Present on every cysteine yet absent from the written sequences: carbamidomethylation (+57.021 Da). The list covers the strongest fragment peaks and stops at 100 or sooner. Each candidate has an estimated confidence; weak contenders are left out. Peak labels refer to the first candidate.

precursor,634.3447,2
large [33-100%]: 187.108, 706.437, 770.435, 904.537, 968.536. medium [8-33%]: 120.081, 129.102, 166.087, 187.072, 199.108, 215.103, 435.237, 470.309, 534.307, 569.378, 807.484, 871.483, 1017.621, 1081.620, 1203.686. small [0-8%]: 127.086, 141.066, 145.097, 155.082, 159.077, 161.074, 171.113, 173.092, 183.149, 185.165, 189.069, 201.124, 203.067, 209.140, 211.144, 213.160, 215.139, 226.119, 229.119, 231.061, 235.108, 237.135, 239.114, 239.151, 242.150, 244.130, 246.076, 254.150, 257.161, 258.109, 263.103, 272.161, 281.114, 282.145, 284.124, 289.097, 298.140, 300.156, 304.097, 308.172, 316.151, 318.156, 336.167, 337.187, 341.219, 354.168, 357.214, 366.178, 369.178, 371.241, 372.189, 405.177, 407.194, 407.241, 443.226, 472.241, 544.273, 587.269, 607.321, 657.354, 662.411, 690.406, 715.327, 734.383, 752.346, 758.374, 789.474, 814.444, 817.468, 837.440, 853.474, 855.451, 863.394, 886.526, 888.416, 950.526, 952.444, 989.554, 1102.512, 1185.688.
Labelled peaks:
  904.54 y8-CH4SO
  706.44 y6-CH4SO
  968.54 y8
  770.44 y6
  807.48 y7-CH4SO
  569.38 y5-CH4SO
  534.31 y4
  470.31 y4-CH4SO
  1017.62 y9-CH4SO
  871.48 y7
  187.07 b2
  435.24 y3
  1081.62 y9
  300.16 b3
  336.17 int PTH
  371.24 y3-CH4SO
  690.41 int PTHVVR
  159.08 a2
  318.16 int PTH-H2O
  950.53 y8-H2O
  734.38 b7
  272.16 a3
  215.14 y2-CH4SO
  989.55 b9
  282.15 b3-H2O
  853.47 y7-H2O
Assignment: ADLPTHVVRM[Oxidation]L
Confidence: firm
Modifications: oxidation on M10
Monoisotopic mass: 1266.6754 Da
Explained intensity: 53%
Bond coverage: 7 of 10
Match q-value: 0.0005
Taxon: Caenorhabditis elegans
Neutral mass: 1266.675 Da
Cleavage: one end was not made by the enzyme

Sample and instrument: This sample is of Caenorhabditis elegans origin. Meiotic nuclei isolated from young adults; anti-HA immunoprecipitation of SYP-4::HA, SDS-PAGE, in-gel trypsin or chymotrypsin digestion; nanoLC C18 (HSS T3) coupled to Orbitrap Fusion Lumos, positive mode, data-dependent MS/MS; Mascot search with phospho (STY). Sample details: strain: syp-4::ha(ie29); gfp::cosa-1(meIs8); genotype: HA-tagged SYP-4, GFP-tagged COSA-1; material: meiotic nuclei from germline; time: young adult (48 hours after L1); medium: peptone-enriched nematode growth medium with E. coli OP50; treatment: bait: anti-HA antibody (SYP-4::HA); extract: anti-HA immunoprecipitation, in-gel digestion. The protease here was chymotrypsin.